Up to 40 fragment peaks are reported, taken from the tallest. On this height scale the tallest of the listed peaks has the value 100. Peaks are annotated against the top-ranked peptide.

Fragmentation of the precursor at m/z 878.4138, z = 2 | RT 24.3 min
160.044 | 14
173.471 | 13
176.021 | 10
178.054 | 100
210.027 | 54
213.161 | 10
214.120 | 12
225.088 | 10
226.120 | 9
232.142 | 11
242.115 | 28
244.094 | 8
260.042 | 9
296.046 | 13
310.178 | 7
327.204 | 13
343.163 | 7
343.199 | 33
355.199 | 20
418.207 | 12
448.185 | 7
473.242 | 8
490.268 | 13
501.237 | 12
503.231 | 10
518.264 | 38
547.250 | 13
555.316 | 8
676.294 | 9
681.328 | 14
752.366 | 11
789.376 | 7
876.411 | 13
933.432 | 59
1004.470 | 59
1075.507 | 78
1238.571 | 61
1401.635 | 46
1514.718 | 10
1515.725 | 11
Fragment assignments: 214.12 a2 | 232.14 y2 | 242.12 b2 | 244.09 internal GEG | 327.20 a3 | 355.20 b3 | 418.21 y4 | 490.27 a4 | 518.26 b4 | 547.25 y5 | 676.29 y6 | 681.33 b5 | 752.37 b6 | 789.38 y7 | 876.41 y8 | 933.43 y9 | 1004.47 y10 | 1075.51 y11 | 1238.57 y12 | 1401.64 y13 | 1514.72 y14 | 1515.73 y14 isotope
Match: [Carbamidomethyl]-SPIYYAAGSIEEGEGR (prob. 65%)
Observed mass: 1754.813 Da

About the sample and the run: The material is from Candidatus Kuenenia stuttgartensis. Recorded for this sample: run type: fraction series; strain: CSTR1; material: cell extract; extract: size exclusion fraction F17 (0.5 mL); fraction: F17. Cleavage enzyme: trypsin. Data were collected with HCD fragmentation on Orbitrap Fusion.